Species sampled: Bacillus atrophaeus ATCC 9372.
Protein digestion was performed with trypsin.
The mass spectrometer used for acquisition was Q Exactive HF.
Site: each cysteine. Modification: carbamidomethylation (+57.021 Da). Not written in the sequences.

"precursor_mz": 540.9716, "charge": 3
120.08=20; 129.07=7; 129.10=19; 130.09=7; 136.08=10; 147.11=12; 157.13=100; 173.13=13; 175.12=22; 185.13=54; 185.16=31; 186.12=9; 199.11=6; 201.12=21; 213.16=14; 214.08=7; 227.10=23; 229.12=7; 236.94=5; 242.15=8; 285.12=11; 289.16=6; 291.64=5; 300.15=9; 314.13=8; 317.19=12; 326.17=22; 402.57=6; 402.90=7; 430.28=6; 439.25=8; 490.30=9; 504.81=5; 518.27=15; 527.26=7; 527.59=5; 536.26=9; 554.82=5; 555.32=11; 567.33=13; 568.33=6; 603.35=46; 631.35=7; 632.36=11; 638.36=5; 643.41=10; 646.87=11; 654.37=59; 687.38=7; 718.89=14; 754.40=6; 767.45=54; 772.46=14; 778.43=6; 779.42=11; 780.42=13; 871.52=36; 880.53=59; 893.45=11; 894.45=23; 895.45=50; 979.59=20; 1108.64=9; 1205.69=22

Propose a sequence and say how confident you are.
LAGSSPEVLISHIAAR
Posterior probability: 0.99
Other candidates: none

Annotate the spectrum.
m/z 129.07: internal-AG
m/z 157.13: a(2)
m/z 173.13: internal-IS-CO
m/z 175.12: y(1)
m/z 185.13: b(2)
m/z 185.16: internal-VL-CO
m/z 199.11: internal-PE-CO
m/z 201.12: internal-IS
m/z 213.16: internal-VL
m/z 227.10: internal-PE
m/z 229.12: internal-EV
m/z 242.15: b(3)
m/z 314.13: internal-SPE
m/z 317.19: y(3)
m/z 326.17: internal-PEV
m/z 430.28: y(4)
m/z 439.25: internal-PEVL
m/z 490.30: y(9)++
m/z 554.82: y(10)++
m/z 567.33: y(5)
m/z 603.35: y(11)++
m/z 638.36: y(12)-NH3++
m/z 646.87: y(12)++
m/z 654.37: y(6)
m/z 718.89: y(14)++
m/z 767.45: y(7)
m/z 880.53: y(8)
m/z 979.59: y(9)
m/z 1108.64: y(10)
m/z 1205.69: y(11)